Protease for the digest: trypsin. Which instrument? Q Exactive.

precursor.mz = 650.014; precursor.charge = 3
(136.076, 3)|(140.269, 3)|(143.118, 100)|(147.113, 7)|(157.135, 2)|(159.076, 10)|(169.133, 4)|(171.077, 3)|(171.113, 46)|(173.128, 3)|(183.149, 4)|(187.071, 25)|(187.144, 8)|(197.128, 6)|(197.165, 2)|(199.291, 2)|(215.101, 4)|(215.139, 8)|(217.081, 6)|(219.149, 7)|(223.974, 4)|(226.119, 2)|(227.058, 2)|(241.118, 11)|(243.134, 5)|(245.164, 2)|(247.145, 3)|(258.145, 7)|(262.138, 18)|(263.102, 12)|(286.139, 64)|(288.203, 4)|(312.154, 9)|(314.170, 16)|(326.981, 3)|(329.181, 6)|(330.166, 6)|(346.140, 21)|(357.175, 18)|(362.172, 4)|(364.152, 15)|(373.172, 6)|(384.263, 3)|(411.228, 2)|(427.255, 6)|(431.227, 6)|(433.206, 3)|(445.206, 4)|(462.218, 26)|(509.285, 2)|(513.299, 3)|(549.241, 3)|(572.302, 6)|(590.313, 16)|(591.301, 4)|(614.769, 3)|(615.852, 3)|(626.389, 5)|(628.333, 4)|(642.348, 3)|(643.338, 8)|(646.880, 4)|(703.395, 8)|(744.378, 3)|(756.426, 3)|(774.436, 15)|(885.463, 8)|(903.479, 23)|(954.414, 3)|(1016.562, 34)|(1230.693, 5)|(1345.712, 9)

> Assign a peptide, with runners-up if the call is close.
AVDAVFDTILEALKAEDK
Reliability: very high, 99%
Competing matches: none in contention

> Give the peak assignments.
143.118 a2, 147.113 y1, 159.076 internal-DA-CO, 171.113 b2, 187.071 internal-DA, 187.144 internal-TI-CO, 197.128 internal-TI-H2O, 215.101 internal-VD, 215.139 internal-TI, 217.081 internal-DT, 219.149 internal-VF-CO, 243.134 internal-LE, 247.145 internal-VF, 258.145 a3, 262.138 y2, 263.102 internal-FD, 286.139 b3, 312.154 internal-DTI-H2O, 314.170 internal-LEA, 329.181 a4, 330.166 internal-DTI, 346.140 internal-FDT-H2O, 357.175 b4, 362.172 internal-VFD, 364.152 internal-FDT, 373.172 y3-H2O, 384.263 internal-ALKA, 427.255 internal-ILEA, 433.206 internal-DAVF, 462.218 y4, 572.302 y5-H2O, 590.313 y5, 615.852 y11²⁺, 703.395 y6, 756.426 y7-H2O, 774.436 y7, 885.463 y8-H2O, 903.479 y8, 1016.562 y9, 1230.693 y11, 1345.712 y12

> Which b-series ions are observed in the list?
b2, b3 and b4.

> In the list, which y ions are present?
y1, y2, y4, y5, y6, y7, y8, y9, y11 and y12.

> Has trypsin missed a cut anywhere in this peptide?
1 left uncut: after K14.